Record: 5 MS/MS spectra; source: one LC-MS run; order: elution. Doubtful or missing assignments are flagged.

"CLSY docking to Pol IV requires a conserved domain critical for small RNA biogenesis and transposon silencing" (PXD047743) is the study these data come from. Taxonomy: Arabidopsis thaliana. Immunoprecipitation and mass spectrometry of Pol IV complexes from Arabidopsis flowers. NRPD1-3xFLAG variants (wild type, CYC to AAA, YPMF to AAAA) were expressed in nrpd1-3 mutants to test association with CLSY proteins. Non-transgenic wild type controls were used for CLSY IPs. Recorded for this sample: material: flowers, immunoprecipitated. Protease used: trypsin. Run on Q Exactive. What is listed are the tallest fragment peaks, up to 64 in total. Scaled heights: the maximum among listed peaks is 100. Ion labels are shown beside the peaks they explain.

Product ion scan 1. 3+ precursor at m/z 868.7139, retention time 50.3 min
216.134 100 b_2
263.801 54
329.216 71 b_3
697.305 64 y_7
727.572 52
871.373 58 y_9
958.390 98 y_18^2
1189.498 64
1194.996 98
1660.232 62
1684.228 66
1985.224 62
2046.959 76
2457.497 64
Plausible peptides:
#1 SKIIMDPEKSEDDDESSSSSSSSR at M+1 - 60%

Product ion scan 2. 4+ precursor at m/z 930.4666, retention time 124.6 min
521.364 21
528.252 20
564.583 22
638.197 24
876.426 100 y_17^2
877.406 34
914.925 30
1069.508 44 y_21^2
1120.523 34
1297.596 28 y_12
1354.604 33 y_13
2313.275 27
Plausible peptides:
#1 LLEGDPLKVDQSALTGESLPATKGPGEEVFSGSTC[+57.0215]K at M+1 - 45%
#2 LLEGDPLKVDQ[+0.9840]SALTGESLPATKGPGEEVFSGSTC[+57.0215]K - 15%

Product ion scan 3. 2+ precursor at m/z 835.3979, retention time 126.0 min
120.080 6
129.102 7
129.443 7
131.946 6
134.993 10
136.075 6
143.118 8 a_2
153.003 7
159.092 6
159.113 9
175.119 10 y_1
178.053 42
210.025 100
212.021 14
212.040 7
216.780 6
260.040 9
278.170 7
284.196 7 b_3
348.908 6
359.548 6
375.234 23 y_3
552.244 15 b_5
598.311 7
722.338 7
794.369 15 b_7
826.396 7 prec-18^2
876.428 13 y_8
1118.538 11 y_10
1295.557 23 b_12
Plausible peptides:
#1 AVLMDLEPGTMDSLR with a sodium ion in place of a proton (+21.982 Da) (unlocalised) - 40%

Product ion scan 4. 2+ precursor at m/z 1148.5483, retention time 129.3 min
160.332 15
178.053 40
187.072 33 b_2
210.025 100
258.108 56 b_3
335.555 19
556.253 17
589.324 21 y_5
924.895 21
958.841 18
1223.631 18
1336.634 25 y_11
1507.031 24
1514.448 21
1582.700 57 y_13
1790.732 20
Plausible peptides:
#1 GEAIQTIDMNQDNYLEEAIK at M+1 - 90%

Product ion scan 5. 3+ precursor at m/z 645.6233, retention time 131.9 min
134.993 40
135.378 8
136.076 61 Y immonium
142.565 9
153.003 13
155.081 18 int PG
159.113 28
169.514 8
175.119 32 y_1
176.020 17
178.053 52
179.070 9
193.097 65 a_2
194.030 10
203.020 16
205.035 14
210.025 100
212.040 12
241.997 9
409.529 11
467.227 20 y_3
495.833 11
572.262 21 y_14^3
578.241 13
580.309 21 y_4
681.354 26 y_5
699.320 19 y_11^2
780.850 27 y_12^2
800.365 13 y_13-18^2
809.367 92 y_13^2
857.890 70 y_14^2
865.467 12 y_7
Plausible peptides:
#1 GYPGYMYTDLATIYER, carrying a sodium ion in place of a proton (+21.982 Da) at an undetermined site - 90%